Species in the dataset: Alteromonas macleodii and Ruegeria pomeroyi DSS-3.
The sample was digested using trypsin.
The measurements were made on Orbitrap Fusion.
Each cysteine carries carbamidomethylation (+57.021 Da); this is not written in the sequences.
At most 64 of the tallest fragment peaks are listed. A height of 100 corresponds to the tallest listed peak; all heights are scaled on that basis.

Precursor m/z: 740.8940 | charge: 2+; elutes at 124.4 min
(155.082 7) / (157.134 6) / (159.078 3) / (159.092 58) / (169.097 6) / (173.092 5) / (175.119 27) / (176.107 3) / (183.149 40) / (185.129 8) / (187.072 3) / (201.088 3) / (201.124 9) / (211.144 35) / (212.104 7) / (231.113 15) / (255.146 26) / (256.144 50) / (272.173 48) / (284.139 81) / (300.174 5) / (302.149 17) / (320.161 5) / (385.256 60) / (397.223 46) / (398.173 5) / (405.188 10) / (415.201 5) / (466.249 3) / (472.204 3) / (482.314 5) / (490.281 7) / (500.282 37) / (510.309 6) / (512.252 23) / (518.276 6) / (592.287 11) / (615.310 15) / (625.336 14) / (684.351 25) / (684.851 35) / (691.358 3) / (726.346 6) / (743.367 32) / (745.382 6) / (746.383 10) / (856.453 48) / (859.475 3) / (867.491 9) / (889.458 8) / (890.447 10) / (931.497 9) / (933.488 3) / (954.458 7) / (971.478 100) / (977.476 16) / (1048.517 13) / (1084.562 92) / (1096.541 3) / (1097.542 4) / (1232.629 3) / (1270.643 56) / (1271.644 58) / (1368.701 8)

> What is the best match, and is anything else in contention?
LPWLDLQDDLPR [almost certain, 99%]

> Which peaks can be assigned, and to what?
{"y1": 175.12, "y2": 272.17, "y3": 385.26, "y4": 500.28, "y5": 615.31, "y6": 743.37, "y7": 856.45, "y8": 971.48, "y9": 1084.56, "y10": 1270.64, "y11^2": 684.35, "b2": 211.14, "b3": 397.22, "b4": 510.31, "b5": 625.34, "b9": 1096.54, "y2-17": 255.15, "y6-17": 726.35, "y8-17": 954.46, "a2": 183.15, "a4": 482.31, "internal PW-28": 256.14, "internal PW": 284.14, "internal DLQD": 472.20, "internal PWLD": 512.25, "imm(W)": 159.09, "y11^2 13C": 684.85, "b9 13C": 1097.54, "y10 13C": 1271.64}
Likely interfering peptide: FTALASGEVDMLAR, charge 2, m/z 740.87; its peaks: b3 320.16, y4 490.28, y9 977.48, y12 1232.63